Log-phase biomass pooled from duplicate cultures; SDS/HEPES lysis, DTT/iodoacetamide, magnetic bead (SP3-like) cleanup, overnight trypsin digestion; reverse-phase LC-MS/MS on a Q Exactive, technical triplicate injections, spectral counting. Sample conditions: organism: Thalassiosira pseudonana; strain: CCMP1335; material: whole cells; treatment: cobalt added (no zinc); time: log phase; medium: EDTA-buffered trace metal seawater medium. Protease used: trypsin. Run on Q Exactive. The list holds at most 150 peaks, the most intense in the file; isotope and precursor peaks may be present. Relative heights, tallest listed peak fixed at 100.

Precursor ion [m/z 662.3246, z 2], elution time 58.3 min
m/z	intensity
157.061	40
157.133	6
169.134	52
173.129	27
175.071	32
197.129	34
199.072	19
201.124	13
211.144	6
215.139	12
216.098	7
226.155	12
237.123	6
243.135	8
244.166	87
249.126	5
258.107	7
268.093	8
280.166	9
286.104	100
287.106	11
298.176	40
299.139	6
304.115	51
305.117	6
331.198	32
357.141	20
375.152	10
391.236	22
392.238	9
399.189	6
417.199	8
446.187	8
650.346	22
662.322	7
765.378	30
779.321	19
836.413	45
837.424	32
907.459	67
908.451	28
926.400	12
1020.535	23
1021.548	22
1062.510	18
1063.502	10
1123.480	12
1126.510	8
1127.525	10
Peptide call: SSELAADSTAFPK (prob. 0.99)
Modified residues: none | Calculated mass: 1322.6354 Da | Precursor mass error: -0.6 ppm | Bonds covered: 8 of 12 | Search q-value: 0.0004 | Neutral mass: 1322.635 Da | Residues whose order the peaks leave open: S8-A10, P12-K13
Explained peaks:
244.166: y2
391.236: y3
650.346: y6
765.378: y7
836.413: y8
907.459: y9
1020.535: y10
175.071: b2
304.115: b3
417.199: b4
226.155: y2-H2O
157.061: b2-H2O
286.104: b3-H2O
399.189: b4-H2O
662.322: precursor++
215.139: EL-CO internal
243.135: EL internal
258.107: AAD internal
375.152: ADST internal
287.106: b3-H2O iso1
305.117: b3 iso1
392.238: y3 iso1